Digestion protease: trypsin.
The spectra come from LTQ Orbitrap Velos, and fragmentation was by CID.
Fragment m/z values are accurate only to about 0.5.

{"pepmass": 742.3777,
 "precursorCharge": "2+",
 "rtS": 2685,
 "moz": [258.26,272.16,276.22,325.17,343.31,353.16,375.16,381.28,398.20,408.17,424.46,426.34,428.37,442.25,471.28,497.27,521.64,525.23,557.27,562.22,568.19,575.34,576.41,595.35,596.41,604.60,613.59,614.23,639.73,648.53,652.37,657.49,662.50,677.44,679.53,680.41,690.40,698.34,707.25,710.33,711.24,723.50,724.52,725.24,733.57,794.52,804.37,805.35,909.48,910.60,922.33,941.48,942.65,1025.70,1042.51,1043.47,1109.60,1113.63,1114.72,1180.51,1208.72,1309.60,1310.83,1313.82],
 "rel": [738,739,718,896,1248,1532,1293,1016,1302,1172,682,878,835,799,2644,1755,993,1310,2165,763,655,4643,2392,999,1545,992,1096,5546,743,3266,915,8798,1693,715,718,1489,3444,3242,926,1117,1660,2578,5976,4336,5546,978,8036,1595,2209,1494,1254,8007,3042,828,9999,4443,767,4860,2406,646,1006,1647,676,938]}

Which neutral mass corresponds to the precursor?
With 1.00728 as the proton mass, (m/z − 1.00728) × 2 = 1482.741 Da.

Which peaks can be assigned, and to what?
258.26 [b3], 343.31 [a4], 353.16 [b4-H2O], 375.16 [y3], 424.46 [b5-H2O], 442.25 [b5], 471.28 [y4-NH3 or y8++], 525.23 [b6-H2O], 557.27 [y10++ or y5-H2O], 575.34 [y5], 614.23 [y11++], 652.37 [a7], 657.49 [y12++], 680.41 [b7], 690.40 [y6], 733.57 [precursor-H2O++], 794.52 [b8], 804.37 [y7], 805.35 [y7 13C], 909.48 [b9], 910.60 [b9 13C], 941.48 [y8], 942.65 [y8 13C], 1042.51 [y9], 1043.47 [y9 13C], 1109.60 [b11], 1113.63 [y10], 1114.72 [y10 13C], 1180.51 [b12], 1208.72 [y11-H2O], 1309.60 [b13], 1313.82 [y12]

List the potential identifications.
  AVSLATHNDSIAER (0.99)

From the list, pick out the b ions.
b3, b5, b7, b8, b9, b11, b12 and b13.

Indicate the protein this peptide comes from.
Dps family protein (MXAN_1562, Q1DC09), residues 57 to 70.

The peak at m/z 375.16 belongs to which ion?
The identity of the m/z 375.16 peak is y3: the last 3 residues (AER), charge 1+.

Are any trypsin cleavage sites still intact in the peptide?
It has none.